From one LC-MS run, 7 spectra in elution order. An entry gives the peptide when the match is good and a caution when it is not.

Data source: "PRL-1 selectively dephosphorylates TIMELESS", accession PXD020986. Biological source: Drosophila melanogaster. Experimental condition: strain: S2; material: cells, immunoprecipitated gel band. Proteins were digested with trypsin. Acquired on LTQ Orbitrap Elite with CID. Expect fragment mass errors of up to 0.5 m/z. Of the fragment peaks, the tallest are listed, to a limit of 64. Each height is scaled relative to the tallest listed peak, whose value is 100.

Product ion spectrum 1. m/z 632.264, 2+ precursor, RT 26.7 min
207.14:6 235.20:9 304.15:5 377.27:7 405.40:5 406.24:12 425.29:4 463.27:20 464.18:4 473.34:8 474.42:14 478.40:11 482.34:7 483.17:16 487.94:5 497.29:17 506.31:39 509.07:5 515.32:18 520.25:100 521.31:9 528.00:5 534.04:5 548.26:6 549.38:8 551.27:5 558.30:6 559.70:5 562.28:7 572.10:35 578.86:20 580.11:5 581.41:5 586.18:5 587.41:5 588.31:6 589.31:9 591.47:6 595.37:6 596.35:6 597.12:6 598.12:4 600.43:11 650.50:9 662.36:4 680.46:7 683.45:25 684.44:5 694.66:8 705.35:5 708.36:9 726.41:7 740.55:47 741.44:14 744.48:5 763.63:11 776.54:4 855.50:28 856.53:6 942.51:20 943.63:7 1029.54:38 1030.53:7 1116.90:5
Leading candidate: unidentified

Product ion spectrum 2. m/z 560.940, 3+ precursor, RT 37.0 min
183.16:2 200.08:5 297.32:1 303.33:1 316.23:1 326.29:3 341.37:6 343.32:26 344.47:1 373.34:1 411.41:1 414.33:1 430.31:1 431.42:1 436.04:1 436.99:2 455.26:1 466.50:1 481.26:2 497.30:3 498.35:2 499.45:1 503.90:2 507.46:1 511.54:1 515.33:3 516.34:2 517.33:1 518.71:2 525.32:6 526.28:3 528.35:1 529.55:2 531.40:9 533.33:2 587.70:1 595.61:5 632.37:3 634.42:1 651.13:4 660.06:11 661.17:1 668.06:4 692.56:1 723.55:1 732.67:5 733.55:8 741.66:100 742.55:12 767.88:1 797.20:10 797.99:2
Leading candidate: TGGSGMGATSSTILPSEK
Estimated confidence: uncertain
Assignments:
183.16 2 ?
200.08 5 ?
297.32 1 ?
303.33 1 ?
316.23 1 ?
326.29 3 ?
341.37 6 ?
343.32 26 ?
344.47 1 ?
373.34 1 ?
411.41 1 ?
414.33 1 ?
430.31 1 ?
431.42 1 ?
436.04 1 ?
436.99 2 ?
455.26 1 ?
466.50 1 ?
481.26 2 y9^2+
497.30 3 ?
498.35 2 ?
499.45 1 ?
503.90 2 ?
507.46 1 ?
511.54 1 ?
515.33 3 ?
516.34 2 ?
517.33 1 ?
518.71 2 ?
525.32 6 ?
526.28 3 ?
528.35 1 ?
529.55 2 ?
531.40 9 ?
533.33 2 ?
587.70 1 ?
595.61 5 ?
632.37 3 ?
634.42 1 ?
651.13 4 ?
660.06 11 b15^2+
661.17 1 ?
668.06 4 ?
692.56 1 ?
723.55 1 ?
732.67 5 ?
733.55 8 y15^2+
741.66 100 ?
742.55 12 ?
767.88 1 ?
797.20 10 ?
797.99 2 ?

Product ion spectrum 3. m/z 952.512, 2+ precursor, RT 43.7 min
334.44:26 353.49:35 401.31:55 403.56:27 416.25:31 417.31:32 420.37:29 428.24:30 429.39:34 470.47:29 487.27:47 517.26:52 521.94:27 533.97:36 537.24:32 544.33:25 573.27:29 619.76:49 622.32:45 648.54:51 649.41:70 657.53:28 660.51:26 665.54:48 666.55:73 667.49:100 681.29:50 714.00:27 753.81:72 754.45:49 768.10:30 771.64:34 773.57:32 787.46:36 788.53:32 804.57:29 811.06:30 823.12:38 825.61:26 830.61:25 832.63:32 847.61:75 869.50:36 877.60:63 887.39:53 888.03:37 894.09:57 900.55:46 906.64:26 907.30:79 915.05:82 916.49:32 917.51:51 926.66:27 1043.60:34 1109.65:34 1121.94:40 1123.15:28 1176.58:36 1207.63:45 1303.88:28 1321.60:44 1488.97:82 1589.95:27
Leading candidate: unassigned

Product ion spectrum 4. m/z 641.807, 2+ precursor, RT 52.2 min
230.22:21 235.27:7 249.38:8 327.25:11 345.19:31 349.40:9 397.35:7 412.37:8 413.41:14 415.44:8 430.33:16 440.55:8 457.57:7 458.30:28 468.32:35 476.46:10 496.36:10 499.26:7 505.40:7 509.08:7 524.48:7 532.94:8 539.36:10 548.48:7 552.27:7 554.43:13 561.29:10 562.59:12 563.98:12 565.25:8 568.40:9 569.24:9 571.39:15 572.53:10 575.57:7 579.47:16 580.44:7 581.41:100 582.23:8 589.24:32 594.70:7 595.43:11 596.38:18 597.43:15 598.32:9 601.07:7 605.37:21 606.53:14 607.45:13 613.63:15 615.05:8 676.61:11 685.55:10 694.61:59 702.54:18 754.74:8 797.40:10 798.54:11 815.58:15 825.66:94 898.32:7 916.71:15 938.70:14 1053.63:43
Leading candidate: KTDYNNAMTPK
Estimated confidence: outside chance
Assignments:
230.22 21 b2
235.27 7 ?
249.38 8 ?
327.25 11 b3-H2O or y3-H2O
345.19 31 b3 or y3
349.40 9 ?
397.35 7 ?
412.37 8 ?
413.41 14 ?
415.44 8 ?
430.33 16 ?
440.55 8 ?
457.57 7 ?
458.30 28 y4-H2O
468.32 35 ?
476.46 10 y4
496.36 10 ?
499.26 7 ?
505.40 7 ?
509.08 7 ?
524.48 7 ?
532.94 8 ?
539.36 10 ?
548.48 7 ?
552.27 7 ?
554.43 13 ?
561.29 10 ?
562.59 12 ?
563.98 12 ?
565.25 8 ?
568.40 9 ?
569.24 9 ?
571.39 15 ?
572.53 10 ?
575.57 7 ?
579.47 16 ?
580.44 7 ?
581.41 100 ?
582.23 8 ?
589.24 32 ?
594.70 7 ?
595.43 11 ?
596.38 18 ?
597.43 15 ?
598.32 9 ?
601.07 7 ?
605.37 21 b5-NH3
606.53 14 ?
607.45 13 ?
613.63 15 ?
615.05 8 ?
676.61 11 ?
685.55 10 ?
694.61 59 ?
702.54 18 ?
754.74 8 ?
797.40 10 ?
798.54 11 ?
815.58 15 ?
825.66 94 ?
898.32 7 ?
916.71 15 ?
938.70 14 y8 or b8
1053.63 43 y9

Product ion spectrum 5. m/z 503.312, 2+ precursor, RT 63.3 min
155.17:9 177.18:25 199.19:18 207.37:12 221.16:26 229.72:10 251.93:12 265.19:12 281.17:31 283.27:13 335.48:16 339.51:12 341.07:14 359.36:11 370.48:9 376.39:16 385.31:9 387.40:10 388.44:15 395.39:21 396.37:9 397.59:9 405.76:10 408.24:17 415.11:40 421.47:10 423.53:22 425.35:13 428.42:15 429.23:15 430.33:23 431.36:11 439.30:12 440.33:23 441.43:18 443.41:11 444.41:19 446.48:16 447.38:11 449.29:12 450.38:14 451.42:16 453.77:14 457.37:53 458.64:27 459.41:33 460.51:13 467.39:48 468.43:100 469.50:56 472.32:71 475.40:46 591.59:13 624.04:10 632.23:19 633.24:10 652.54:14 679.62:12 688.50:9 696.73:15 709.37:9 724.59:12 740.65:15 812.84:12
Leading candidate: no reliable match

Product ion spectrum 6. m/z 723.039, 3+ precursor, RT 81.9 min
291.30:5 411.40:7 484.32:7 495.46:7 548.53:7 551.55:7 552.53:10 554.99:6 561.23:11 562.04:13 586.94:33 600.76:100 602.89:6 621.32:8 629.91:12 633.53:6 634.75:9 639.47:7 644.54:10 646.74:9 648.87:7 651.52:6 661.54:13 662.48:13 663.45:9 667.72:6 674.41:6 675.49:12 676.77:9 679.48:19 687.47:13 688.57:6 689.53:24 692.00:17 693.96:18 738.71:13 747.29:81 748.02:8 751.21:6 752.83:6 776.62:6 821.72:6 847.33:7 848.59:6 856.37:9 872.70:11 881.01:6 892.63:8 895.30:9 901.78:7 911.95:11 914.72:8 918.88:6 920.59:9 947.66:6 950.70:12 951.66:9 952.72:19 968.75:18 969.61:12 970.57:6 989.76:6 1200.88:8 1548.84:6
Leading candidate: no peptide assigned

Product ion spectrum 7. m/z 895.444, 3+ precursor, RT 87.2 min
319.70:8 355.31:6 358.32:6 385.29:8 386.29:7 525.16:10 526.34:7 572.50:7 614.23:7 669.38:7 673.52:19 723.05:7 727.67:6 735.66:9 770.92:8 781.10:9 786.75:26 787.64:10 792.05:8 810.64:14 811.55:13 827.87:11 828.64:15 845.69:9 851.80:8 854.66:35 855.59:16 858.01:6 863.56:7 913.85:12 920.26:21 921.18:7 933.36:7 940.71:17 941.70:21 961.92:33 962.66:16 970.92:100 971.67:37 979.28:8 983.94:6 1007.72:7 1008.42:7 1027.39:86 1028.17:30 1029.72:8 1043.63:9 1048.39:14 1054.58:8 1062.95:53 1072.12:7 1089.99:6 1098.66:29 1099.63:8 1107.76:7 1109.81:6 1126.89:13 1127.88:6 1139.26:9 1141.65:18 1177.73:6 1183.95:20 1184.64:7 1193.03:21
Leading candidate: no reliable match